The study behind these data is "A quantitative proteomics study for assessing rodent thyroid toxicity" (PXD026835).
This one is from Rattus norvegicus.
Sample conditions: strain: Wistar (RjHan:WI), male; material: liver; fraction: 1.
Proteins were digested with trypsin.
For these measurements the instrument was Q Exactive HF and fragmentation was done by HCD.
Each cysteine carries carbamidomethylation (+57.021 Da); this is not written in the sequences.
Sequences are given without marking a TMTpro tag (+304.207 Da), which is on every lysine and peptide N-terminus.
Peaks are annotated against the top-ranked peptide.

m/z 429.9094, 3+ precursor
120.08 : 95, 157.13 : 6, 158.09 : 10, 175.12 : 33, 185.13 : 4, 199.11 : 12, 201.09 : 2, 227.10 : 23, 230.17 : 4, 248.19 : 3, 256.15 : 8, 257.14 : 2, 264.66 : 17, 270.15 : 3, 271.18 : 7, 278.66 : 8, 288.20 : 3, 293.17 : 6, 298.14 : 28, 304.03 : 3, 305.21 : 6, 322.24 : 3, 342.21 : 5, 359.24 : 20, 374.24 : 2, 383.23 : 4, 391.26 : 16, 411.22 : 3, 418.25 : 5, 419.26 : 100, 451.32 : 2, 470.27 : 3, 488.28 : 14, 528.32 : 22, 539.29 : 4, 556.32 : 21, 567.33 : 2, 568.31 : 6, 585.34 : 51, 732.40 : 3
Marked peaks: 175.12 [y_1 +R], 288.20 [y_2 +L], 359.24 [y_3 +A], 488.28 [y_4 +E], 585.34 [y_5 +P], 293.17 [y_5(2+)], 732.40 [y_6 +F], 419.26 [b_1 +N], 556.32 [b_2 +H], 278.66 [b_2(2+)], 158.09 [y_1-NH3], 271.18 [y_2-NH3], 342.21 [y_3-NH3], 470.27 [y_4-H2O], 567.33 [y_5-H2O], 568.31 [y_5-NH3], 539.29 [b_2-NH3], 270.15 [b_2-NH3(2+)], 391.26 [a_1], 528.32 [a_2], 157.13 [internal AL-CO], 185.13 [internal AL], 199.11 [internal PE-CO], 201.09 [internal EA], 227.10 [internal PE], 298.14 [internal PEA], 411.22 [internal PEAL], 120.08 [imm. F], 305.21 [whole tag]
Candidates:
  NHFPEALR, 0.99
Modifications: only the fixed ones; Error: +0.6 ppm; Backbone bonds with an ion: 7 of 7